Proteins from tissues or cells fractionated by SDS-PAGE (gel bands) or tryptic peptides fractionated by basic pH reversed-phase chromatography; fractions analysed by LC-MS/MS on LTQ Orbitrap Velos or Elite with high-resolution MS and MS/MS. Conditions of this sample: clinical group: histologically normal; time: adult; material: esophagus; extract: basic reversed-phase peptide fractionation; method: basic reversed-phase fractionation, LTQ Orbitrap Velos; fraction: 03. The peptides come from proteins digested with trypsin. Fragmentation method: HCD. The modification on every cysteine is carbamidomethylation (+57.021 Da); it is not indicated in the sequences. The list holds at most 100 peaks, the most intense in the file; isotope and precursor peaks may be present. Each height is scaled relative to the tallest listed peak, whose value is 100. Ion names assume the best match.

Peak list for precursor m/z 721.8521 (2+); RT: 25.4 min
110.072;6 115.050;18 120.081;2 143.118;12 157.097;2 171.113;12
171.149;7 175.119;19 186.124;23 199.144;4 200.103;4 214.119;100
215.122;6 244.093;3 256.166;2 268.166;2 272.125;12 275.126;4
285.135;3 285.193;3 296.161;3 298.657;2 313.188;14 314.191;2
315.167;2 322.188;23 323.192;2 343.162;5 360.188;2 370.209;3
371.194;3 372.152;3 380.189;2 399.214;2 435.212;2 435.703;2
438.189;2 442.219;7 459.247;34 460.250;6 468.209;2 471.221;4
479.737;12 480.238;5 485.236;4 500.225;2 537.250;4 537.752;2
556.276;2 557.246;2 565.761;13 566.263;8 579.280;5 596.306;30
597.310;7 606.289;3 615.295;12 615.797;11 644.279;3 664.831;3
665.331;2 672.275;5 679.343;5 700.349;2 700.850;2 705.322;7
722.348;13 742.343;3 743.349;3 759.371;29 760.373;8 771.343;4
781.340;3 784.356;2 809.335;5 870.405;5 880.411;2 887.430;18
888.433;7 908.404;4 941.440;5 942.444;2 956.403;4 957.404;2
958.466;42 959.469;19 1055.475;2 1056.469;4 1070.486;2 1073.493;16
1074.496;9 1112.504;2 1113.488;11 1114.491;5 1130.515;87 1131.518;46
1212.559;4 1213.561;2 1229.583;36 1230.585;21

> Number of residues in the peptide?
The peptide has 12 residues.

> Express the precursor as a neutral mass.
The expression (m/z − 1.00728) × 2 evaluates to 1441.690 Da.

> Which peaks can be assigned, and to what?
y1 +R = 175.119 | y2 +F = 322.188 | y3 +H = 459.247 | y4 +H = 596.306 | y5 +Y = 759.371 | y6 +Q = 887.430 | y7 +A = 958.466 | y7 2+ = 479.737 | y8 +D = 1073.493 | y8 2+ = 537.250 | y9 +G = 1130.515 | y9 2+ = 565.761 | y10 +V = 1229.583 | y10 2+ = 615.295 | y11 2+ +V = 664.831 | b1 +[+43.0058]-A = 115.050 | b2 +V = 214.119 | b3 +V = 313.188 | b4 +G = 370.209 | b5 +D = 485.236 | b6 +A = 556.276 | y3-NH3 = 442.219 | y4-NH3 = 579.280 | y5-NH3 = 742.343 | y6-NH3 = 870.405 | y6-NH3 2+ = 435.703 | y7-NH3 = 941.440 | y7-NH3 2+ = 471.221 | y8-H2O = 1055.475 | y8-NH3 = 1056.469 | y9-H2O = 1112.504 | y9-NH3 = 1113.488 | y9-NH3 2+ = 557.246 | y10-NH3 = 1212.559 | y10-H2O 2+ = 606.289 | a2 = 186.124 | a3 = 285.193 | internal-VG = 157.097 | internal-VV-CO = 171.149 | internal-VV = 199.144 | internal-AQ = 200.103 | internal-GDA = 244.093 | internal-VVG = 256.166 | internal-VGD = 272.125 | internal-HH = 275.126 | internal-HF = 285.135 | internal-VGDA = 343.162 | internal-VVGD = 371.194 | internal-GDAQ = 372.152 | internal-YHH = 438.189 | internal-AQYH = 500.225 | imm(H) = 110.072 | imm(F) = 120.081 | b2 13C = 215.122 | b3 13C = 314.191 | y2 13C = 323.192 | y3 13C = 460.250 | y7 2+ 13C = 480.238 | y8 2+ 13C = 537.752 | y9 2+ 13C = 566.263 | y4 13C = 597.310 | y10 2+ 13C = 615.797 | y11 2+ 13C = 665.331 | y5-NH3 13C = 743.349 | y5 13C = 760.373 | y6 13C = 888.433 | y7-NH3 13C = 942.444 | y7 13C = 959.469 | y8 13C = 1074.496 | y9-NH3 13C = 1114.491 | y9 13C = 1131.518 | y10-NH3 13C = 1213.561 | y10 13C = 1230.585

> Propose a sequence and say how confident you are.
1. [+43.0058]-AVVGDAQYHHFR 99%